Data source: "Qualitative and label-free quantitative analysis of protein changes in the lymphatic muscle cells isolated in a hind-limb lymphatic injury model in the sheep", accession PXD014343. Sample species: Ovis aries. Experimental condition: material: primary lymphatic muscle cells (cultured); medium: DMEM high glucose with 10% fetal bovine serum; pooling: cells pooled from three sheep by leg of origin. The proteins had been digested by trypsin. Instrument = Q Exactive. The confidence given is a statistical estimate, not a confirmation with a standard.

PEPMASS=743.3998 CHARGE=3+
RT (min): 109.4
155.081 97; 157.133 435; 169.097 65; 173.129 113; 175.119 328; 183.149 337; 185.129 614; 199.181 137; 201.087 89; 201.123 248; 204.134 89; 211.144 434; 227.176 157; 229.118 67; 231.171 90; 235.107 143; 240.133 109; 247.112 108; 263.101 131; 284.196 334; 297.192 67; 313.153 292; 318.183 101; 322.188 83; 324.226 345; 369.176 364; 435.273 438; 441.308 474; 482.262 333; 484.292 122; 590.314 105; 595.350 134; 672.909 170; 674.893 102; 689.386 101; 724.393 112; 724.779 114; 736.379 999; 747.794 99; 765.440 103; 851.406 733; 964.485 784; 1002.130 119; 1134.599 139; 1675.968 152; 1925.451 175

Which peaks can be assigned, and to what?
y1+ +R (175.119); y2+ +F (322.188); y3+ +L (435.273); y5+ +WD (736.379); y6+ +D (851.406); y7+ +I (964.485); y9+ +GI (1134.599); b2+ +AL (185.129); b3+ +V (284.196); a2+ (157.133); int PA (169.097); int LL-CO (199.181); int AE (201.087); int ID-CO (201.123); int LL (227.176); int ID (229.118); int PAA (240.133); int PAAE (369.176); int PAAEL (482.262); int PAAELL (595.350)

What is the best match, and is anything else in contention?
ALVPAAELLESGIIDWDLFR
Confidence: 99%

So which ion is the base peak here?
The ion observed at m/z 736.379 is y5+. It represents the last 5 residues (WDLFR), charge 1+.

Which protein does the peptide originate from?
Plectin (PLEC, A0AC11DDR3), residues 3103 to 3122 (other genes whose proteins hold it: 1).

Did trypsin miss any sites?
None.

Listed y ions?
y1, y2, y3, y5, y6, y7 and y9.